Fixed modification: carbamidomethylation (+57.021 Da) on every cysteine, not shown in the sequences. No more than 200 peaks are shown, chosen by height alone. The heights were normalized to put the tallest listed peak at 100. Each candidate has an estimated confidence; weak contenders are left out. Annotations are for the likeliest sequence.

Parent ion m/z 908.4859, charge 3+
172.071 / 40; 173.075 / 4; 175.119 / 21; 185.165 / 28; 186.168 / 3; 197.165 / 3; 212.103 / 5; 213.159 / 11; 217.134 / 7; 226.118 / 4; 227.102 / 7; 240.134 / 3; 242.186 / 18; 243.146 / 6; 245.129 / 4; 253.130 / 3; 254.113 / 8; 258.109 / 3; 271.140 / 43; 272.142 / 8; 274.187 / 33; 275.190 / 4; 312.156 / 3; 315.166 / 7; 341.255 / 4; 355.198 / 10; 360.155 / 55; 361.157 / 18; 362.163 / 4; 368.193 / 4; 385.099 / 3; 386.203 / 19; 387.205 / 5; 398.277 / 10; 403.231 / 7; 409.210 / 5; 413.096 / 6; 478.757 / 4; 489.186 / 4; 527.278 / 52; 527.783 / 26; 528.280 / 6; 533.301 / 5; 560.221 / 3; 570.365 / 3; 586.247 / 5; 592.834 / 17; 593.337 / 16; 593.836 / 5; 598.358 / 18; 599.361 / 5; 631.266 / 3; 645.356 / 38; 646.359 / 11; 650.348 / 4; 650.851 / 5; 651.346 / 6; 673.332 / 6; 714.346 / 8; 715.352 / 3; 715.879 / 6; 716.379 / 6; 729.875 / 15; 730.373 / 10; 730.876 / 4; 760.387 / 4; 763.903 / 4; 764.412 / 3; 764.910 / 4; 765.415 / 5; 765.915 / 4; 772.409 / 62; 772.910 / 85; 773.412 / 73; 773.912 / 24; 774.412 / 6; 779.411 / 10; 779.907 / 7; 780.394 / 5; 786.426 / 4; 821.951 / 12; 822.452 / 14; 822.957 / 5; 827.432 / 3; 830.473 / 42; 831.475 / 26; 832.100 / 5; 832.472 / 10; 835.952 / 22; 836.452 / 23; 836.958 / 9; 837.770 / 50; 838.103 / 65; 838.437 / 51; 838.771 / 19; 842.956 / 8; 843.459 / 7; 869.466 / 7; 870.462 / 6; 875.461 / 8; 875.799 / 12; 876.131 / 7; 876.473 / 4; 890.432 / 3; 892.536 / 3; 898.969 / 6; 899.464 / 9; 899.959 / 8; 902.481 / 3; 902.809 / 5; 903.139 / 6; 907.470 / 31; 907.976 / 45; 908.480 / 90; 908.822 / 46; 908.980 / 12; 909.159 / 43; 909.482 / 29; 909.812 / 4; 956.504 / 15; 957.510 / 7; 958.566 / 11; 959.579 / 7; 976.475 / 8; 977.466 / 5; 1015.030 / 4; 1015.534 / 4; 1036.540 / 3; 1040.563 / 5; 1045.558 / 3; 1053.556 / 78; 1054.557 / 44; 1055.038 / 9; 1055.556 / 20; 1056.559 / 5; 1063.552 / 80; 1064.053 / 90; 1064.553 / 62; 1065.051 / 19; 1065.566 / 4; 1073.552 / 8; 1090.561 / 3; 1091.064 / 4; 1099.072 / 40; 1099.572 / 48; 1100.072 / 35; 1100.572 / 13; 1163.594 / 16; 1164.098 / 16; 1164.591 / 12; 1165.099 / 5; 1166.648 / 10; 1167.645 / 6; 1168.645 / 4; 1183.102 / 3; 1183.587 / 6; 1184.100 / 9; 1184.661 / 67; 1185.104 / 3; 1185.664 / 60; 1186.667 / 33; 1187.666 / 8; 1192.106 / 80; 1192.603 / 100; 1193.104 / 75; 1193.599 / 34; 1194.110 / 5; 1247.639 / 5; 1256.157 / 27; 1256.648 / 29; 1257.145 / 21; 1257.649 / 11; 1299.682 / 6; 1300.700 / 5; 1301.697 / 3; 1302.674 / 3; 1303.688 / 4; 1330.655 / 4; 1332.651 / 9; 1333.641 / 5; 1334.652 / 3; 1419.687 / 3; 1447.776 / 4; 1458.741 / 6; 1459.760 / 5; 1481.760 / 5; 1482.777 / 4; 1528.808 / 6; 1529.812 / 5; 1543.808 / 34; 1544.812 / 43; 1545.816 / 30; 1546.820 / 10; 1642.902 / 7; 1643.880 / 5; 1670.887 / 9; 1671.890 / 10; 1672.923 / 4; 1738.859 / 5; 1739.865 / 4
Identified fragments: y1 +R at 175.119 | y2 +V at 274.187 | y3 +E at 403.231 | y5 +LE at 645.356 | y6 +D at 760.387 | y8 +PV at 956.504 | y8 2+ at 478.757 | y9 +P at 1053.556 | y9 2+ at 527.278 | y10 +L at 1166.648 | y11 +H at 1303.688 | y13 2+ +GA at 716.379 | y14 +P at 1528.808 | y15 2+ +R at 842.956 | y18 2+ +NTE at 1015.030 | y19 2+ +P at 1063.552 | y20 2+ +A at 1099.072 | y21 2+ +E at 1163.594 | y22 2+ +G at 1192.106 | y23 2+ +K at 1256.157 | y23 3+ at 837.770 | b2 +VL at 213.159 | b3 +K at 341.255 | b4 +G at 398.277 | b6 +EA at 598.358 | b15 2+ at 779.411 | b16 +L at 1670.887 | b16 2+ at 835.952 | y3-NH3 at 386.203 | y9-NH3 at 1036.540 | y16-NH3 2+ at 898.969 | y19-NH3 2+ at 1055.038 | y20-NH3 2+ at 1090.561 | y22-H2O 2+ at 1183.102 | y22-NH3 2+ at 1183.587 | y23-NH3 2+ at 1247.639 | b16-NH3 2+ at 827.432 | b17-H2O 2+ at 875.461 | a2 at 185.165 | a6 at 570.365 | a16 at 1642.902 | prec-H2O 3+ at 902.481 | internal-PN at 212.103 | internal-PGA at 226.118 | internal-LK at 242.186 | internal-GEA at 258.109 | internal-PVD at 312.156 | internal-KGE at 315.166 | internal-PPVD at 409.210 | a2 isotope at 186.168 | y2 isotope at 275.190 | y3-NH3 isotope at 387.205 | y9 2+ isotope at 527.783 | y9 2+ 2nd isotope at 528.280 | b6 isotope at 599.361 | y5 isotope at 646.359 | b15 2+ isotope at 779.907 | b16 2+ isotope at 836.452 | b16 2+ 2nd isotope at 836.958 | y23 3+ isotope at 838.103 | y23 3+ 2nd isotope at 838.437 | y23 3+ 3rd isotope at 838.771 | y15 2+ isotope at 843.459 | y16-NH3 2+ isotope at 899.464 | y16-NH3 2+ 2nd isotope at 899.959 | prec-H2O 3+ isotope at 902.809 | prec-H2O 3+ 2nd isotope at 903.139 | y8 isotope at 957.510 | y18 2+ isotope at 1015.534 | y9 isotope at 1054.557 | y9 2nd isotope at 1055.556 | y9 3rd isotope at 1056.559 | y19 2+ isotope at 1064.053 | y19 2+ 2nd isotope at 1064.553 | y19 2+ 3rd isotope at 1065.051 | y20-NH3 2+ isotope at 1091.064 | y20 2+ isotope at 1099.572 | y20 2+ 2nd isotope at 1100.072 | y20 2+ 3rd isotope at 1100.572 | y21 2+ isotope at 1164.098 | y21 2+ 2nd isotope at 1164.591 | y21 2+ 3rd isotope at 1165.099 | y10 isotope at 1167.645 | y10 2nd isotope at 1168.645 | y22 2+ isotope at 1192.603 | y22 2+ 2nd isotope at 1193.104 | y22 2+ 3rd isotope at 1193.599 | y23 2+ isotope at 1256.648 | y23 2+ 2nd isotope at 1257.145 | y23 2+ 3rd isotope at 1257.649 | y14 isotope at 1529.812 | b16 isotope at 1671.890
Leading candidate: VLKGEAPNTERPGAHLPPVDLEEVR (0.99)
PTMs: none
Elemental formula: C119H195N35O38
Error: -1.6 ppm
Share of listed intensity explained: 54%
From protein: Pyruvate carboxylase (pyc, Q5LU87)
Neutral mass: 2722.436 Da
Order not shown by the fragments: V1-L2, N8-E10, G13-A14, P18-V19, L21-E22
Likely interfering peptide: NGVPFDPEKPTVTSGIR [z=2] - b2 at 172.071 | b3 at 271.140 | b4 at 368.193 | y5 at 533.301 | y8 at 830.473 | y9 at 958.566 | y11 at 1184.661 | y12 at 1299.682 | y14 at 1543.808

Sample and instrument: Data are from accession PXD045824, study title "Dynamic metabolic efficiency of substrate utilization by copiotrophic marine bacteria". Organisms in this study: Alteromonas macleodii and Ruegeria pomeroyi DSS-3. Sample conditions: strain: DSS-3; material: cells; medium: glucose + acetate. Protein cleavage by trypsin. Spectrometer: Orbitrap Fusion.